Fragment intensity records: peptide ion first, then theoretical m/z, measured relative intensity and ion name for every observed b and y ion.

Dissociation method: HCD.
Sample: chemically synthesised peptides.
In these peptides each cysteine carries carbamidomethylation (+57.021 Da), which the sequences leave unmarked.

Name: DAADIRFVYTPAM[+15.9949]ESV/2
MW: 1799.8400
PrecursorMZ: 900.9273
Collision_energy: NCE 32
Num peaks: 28
118.086 160 y1
187.071 190 b2
205.118 200 y2
258.108 70 b3
334.161 60 y3
373.135 160 b4
444.732 20 b8^2
481.196 200 y4
486.219 60 b5
526.264 30 b9^2
552.233 40 y5
576.788 60 b10^2
625.314 50 b11^2
642.321 210 b6
649.286 819 y6
660.833 40 b12^2
750.334 190 y7
772.377 40 y13^2
789.389 120 b7
888.457 390 b8
1051.521 509 b9
1152.568 999 b10
1249.621 10 b11
1315.635 30 y11
1320.658 250 b12
1428.719 10 y12
1467.694 70 b13
1596.736 20 b14

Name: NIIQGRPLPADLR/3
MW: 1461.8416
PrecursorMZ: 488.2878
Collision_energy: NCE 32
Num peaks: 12
175.119 80 y1
228.134 140 b2
286.164 20 y5^2
288.203 310 y2
341.218 20 b3
474.267 10 y4
497.793 110 y9^2
561.823 360 y10^2
571.320 90 y5
618.365 999 y11^2
674.907 30 y12^2
781.457 100 y7

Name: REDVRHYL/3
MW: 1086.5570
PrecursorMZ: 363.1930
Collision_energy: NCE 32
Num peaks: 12
132.102 120 y1
286.151 140 b2
295.165 70 y2
328.677 729 b5^2
344.200 110 y5^2
397.207 270 b6^2
401.178 999 b3
432.224 20 y3
478.738 30 b7^2
500.246 140 b4
588.325 60 y4
656.347 250 b5

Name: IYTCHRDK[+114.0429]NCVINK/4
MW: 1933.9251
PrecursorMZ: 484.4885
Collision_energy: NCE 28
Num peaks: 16
147.113 90 y1
261.156 180 y2
277.155 60 b2
374.240 200 y3
473.308 40 y4
519.917 30 y11^3
553.600 559 y12^3
607.954 999 y13^3
630.828 30 y9^2
633.339 40 y5
651.804 30 b9^2
699.357 130 y10^2
731.819 30 b10^2
779.372 110 y11^2
781.354 80 b11^2
829.896 40 y12^2

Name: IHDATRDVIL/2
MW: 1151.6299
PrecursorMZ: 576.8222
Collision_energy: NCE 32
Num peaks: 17
132.102 40 y1
245.186 30 y2
251.150 370 b2
366.177 70 b3
405.199 170 b7^2
437.214 10 b4
454.733 370 b8^2
511.275 110 b9^2
520.280 729 y9^2
615.382 10 y5
716.430 50 y6
787.467 280 y7
809.390 60 b7
902.494 999 y8
908.458 160 b8
1021.543 30 b9
1039.553 60 y9

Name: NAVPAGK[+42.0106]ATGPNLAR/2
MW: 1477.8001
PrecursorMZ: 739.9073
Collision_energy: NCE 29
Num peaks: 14
175.119 20 y1
186.087 230 b2
246.156 20 y2
285.156 290 b3
570.336 30 y5
597.833 609 y12^2
627.357 60 y6
647.367 90 y13^2
728.405 100 y7
799.442 120 y8
969.548 20 y9
1026.569 110 y10
1097.606 60 y11
1194.659 999 y12

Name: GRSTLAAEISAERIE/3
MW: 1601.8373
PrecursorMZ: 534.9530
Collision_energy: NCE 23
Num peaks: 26
148.060 130 y1
261.145 50 y2
293.669 30 b6^2
309.166 30 y5^2
329.188 150 b7^2
352.682 200 y6^2
393.709 549 b8^2
409.224 260 y7^2
417.246 90 y3
450.251 280 b9^2
473.746 20 y8^2
493.767 240 b10^2
509.264 10 y9^2
515.294 60 b5
529.285 110 b11^2
546.288 360 y4
586.331 170 b6
617.325 450 y5
657.368 220 b7
671.857 110 b13^2
704.357 999 y6
728.399 150 b14^2
786.410 749 b8
817.441 160 y7
899.495 80 b9
946.484 30 y8

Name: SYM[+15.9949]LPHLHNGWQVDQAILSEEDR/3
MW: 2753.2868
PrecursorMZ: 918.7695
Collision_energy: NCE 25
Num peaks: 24
175.119 107 y1
290.146 107 y2
398.138 285 b3
511.222 71 b4
548.231 107 y4
635.263 820 y5
676.814 107 b11^2
740.843 714 b12^2
748.347 999 y6
790.377 464 b13^2
847.891 321 b14^2
861.431 785 y7
911.920 464 b15^2
932.468 535 y8
947.439 642 b16^2
948.945 285 y16^2
995.477 178 b8
1003.981 357 b17^2
1005.487 285 y17^2
1060.527 464 y9
1122.543 500 y19^2
1175.554 714 y10
1179.085 71 y20^2
1274.622 392 y11

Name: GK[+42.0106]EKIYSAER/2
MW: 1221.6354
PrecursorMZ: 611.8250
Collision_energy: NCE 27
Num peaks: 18
175.119 290 y1
228.134 609 b2
304.162 20 y2
357.177 400 b3
375.199 60 y3
433.740 100 y7^2
462.231 270 y4
485.272 80 b4
498.261 170 y8^2
583.314 160 y9^2
598.356 509 b5
625.294 999 y5
738.378 739 y6
761.419 110 b6
848.451 20 b7
866.473 589 y7
995.516 639 y8
1048.531 120 b9